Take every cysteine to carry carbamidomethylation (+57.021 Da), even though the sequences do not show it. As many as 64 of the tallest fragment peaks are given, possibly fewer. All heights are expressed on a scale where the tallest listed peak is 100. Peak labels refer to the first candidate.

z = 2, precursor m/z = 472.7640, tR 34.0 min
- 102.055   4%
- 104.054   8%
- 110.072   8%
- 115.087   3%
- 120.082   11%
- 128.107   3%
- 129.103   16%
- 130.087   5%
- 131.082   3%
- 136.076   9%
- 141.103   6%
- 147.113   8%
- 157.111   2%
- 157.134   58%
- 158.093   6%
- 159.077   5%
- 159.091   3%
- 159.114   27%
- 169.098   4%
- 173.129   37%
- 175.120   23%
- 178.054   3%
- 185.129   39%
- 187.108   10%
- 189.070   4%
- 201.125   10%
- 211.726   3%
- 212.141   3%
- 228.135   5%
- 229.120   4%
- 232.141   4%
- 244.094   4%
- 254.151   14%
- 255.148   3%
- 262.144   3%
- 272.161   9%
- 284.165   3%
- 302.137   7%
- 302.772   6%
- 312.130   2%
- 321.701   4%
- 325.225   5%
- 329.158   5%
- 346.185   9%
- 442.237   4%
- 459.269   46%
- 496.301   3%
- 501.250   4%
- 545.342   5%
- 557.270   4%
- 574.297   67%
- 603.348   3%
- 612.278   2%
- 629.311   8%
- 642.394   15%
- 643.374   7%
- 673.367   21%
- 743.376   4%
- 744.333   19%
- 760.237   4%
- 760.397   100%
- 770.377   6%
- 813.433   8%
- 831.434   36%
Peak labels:
175.120 → y1
232.141 → y2
346.185 → y3
459.269 → y4
574.297 → y5
673.367 → y6
760.397 → y7
831.434 → y8
185.129 → b2
272.161 → b3
158.093 → y1-NH3
329.158 → y3-NH3
442.237 → y4-NH3
557.270 → y5-NH3
743.376 → y7-NH3
254.151 → b3-H2O
157.134 → a2
131.082 → int(AS-CO)
159.077 → int(AS)
159.114 → int(SV-CO)
169.098 → int(SV-H2O)
187.108 → int(SV)
201.125 → int(DL-CO)
228.135 → int(LN)
229.120 → int(DL)
302.137 → int(SVD)
Best hit: LASVDLNGR
Confidence: almost certain, 99%
Modifications: none
Formula: C39H69N13O14
Calculated mass: 943.5087 Da
Mass error: +5.0 ppm
Backbone bonds with an ion: 8 of 8
Neutral mass: 943.513 Da

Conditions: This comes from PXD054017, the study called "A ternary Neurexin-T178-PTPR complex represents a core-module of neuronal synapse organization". The study's record names Mus musculus and Rattus norvegicus. The protease used was trypsin. Tandem mass spectra were obtained by HCD.